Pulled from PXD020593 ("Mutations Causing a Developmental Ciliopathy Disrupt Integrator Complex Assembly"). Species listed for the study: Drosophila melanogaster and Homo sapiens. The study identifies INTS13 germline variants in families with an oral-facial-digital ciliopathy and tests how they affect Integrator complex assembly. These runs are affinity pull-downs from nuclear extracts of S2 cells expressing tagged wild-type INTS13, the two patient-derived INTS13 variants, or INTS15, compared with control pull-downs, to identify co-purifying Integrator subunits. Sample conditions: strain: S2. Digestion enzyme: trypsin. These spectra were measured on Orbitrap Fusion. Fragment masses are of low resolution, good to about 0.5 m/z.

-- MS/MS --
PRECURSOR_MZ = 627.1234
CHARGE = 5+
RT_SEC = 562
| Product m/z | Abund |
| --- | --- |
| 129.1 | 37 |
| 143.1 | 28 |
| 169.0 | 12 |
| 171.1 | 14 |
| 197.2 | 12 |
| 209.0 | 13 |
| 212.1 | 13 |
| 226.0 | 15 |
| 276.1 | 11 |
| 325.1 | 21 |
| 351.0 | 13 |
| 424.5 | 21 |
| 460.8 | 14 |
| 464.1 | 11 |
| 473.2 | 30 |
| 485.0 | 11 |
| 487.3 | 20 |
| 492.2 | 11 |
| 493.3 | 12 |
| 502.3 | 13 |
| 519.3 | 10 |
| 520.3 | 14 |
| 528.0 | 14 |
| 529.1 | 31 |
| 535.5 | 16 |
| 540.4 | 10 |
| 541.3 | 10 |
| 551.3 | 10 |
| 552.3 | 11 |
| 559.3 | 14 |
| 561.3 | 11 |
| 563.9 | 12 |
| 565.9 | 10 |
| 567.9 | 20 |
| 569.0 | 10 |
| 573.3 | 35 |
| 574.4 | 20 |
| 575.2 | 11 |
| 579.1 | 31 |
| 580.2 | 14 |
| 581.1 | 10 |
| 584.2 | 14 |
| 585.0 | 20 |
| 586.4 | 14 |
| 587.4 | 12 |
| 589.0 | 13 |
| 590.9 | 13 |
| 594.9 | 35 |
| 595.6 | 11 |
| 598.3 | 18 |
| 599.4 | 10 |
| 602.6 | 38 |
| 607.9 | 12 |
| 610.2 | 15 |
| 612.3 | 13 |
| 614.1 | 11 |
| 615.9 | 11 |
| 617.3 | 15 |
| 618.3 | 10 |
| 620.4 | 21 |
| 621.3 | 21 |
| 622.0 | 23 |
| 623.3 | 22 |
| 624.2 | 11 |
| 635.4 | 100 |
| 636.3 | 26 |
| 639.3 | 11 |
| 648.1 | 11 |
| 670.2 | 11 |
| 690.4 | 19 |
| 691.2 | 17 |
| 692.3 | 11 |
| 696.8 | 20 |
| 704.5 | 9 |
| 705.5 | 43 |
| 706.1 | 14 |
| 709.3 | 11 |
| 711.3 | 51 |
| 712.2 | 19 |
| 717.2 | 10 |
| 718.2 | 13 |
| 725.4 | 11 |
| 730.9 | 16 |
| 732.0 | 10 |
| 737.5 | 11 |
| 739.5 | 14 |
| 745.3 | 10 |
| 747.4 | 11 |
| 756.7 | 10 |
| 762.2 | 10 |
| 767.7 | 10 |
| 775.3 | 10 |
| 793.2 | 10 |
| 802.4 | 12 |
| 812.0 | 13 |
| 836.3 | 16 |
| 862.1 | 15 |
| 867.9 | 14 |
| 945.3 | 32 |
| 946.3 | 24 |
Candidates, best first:
#1 AVAHLSEQHPKPNPNNQPVQPHPTHQTK: near certain
Molecular formula: C136H211N45O41
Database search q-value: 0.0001
Source protein: Terminal uridylyltransferase Tailor (Tailor, Q9VI58)
Observed mass: 3130.581 Da
Fragment matches: 129.1 y1-H2O, 171.1 b2, 473.2 y8^2, 487.3 b9^2, 492.2 b5, 579.1 b6 or b16^3, 614.1 y5, 635.4 y11^2, 705.5 b13^2, 711.3 y6, 712.2 y6+i, 836.3 b8, 945.3 y8, 946.3 y8+i